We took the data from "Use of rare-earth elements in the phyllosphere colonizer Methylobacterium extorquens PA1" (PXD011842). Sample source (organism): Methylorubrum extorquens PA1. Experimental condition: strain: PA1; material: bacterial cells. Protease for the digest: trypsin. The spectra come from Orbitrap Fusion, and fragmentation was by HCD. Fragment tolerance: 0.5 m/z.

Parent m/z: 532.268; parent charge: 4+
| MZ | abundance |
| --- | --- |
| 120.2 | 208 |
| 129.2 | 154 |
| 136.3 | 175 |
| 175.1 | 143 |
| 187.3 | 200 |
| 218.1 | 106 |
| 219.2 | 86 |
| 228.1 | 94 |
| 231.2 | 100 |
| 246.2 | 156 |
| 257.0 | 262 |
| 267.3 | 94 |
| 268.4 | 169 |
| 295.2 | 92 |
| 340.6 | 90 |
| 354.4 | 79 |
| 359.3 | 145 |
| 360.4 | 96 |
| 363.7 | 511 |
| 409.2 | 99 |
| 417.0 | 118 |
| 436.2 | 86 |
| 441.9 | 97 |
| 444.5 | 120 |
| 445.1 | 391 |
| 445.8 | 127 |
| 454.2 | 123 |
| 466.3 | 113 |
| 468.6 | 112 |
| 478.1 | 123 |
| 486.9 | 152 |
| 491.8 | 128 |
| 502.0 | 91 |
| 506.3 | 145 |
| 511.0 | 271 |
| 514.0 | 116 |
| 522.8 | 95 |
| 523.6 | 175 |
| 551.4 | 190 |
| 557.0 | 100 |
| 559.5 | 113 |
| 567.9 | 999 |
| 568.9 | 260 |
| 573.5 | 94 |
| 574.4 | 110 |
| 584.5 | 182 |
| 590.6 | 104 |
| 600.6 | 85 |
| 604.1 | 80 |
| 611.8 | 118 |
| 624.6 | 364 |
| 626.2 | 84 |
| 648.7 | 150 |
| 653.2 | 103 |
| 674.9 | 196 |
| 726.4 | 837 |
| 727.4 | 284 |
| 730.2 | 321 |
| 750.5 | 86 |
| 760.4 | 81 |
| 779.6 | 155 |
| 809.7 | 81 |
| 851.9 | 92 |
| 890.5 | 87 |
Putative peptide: AGQFFVGATLNMYPGPKGDR (confident)
Modified residues: none
Formula: C96H144N26O27S
Bond coverage: 10 of 19
Measured neutral mass: 2125.043 Da
Peak assignments:
y10^2+: 567.9
y7: 726.4
y7^2+: 363.7
y11^2+: 624.6
y14-H2O^2+: 730.2
y7 iso1: 727.4
y9^2+: 511.0
imm(F): 120.2
y12^2+: 674.9
b5: 551.4
imm(Y): 136.3
b2: 129.2
y1: 175.1
b17^2+: 890.5
b8-H2O: 760.4
b7^2+: 354.4